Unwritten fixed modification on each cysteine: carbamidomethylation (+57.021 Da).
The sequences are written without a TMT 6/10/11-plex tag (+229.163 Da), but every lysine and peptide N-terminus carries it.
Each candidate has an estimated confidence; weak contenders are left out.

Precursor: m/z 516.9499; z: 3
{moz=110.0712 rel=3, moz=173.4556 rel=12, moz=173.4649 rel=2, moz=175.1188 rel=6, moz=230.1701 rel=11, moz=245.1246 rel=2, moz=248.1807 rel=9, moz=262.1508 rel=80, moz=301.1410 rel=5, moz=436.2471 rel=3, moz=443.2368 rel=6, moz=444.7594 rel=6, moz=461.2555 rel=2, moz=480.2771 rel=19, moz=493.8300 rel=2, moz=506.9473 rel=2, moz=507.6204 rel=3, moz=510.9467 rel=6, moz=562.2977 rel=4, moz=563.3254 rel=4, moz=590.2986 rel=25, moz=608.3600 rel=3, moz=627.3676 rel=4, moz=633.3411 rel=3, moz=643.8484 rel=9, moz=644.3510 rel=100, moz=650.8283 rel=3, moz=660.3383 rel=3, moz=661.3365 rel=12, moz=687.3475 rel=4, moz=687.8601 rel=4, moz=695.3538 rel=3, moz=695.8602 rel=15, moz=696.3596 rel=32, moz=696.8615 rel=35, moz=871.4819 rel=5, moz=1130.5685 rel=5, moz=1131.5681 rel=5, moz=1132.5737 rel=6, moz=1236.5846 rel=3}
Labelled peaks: {"y1 +R": 175.1188, "y2 +S": 262.1508, "y6++": 444.7594, "y7++ +A": 480.2771, "b3 +GSS": 461.2555, "b4 +E": 590.2986, "b5 +A": 661.3365, "b9++": 644.3510, "b10++ +S": 687.8601, "y2-NH3": 245.1246, "y6-NH3": 871.4819, "y6-NH3++": 436.2471, "a5": 633.3411, "precursor-H2O+++": 510.9467, "int. PGKD": 627.3676, "tag ion": 230.1701}
Leading candidate: GSSEAPGKDSR
Estimated confidence: near certain, 99%
Other possibilities: none
Elemental formula: C58[13C]8H111N17[15N]2O23
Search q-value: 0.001
Source protein: Maestro heat-like repeat-containing protein family member 7 (MROH7, Q68CQ1)
Location: 707-717
Organism: Homo sapiens

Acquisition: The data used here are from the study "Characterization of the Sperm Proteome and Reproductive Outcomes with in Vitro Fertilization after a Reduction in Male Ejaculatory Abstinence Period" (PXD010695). The sample originates from Homo sapiens. Sample conditions: material: sperm from semen; clinical group: normal. Proteins were cut into peptides with trypsin. Which instrument and fragmentation? Orbitrap Fusion and HCD.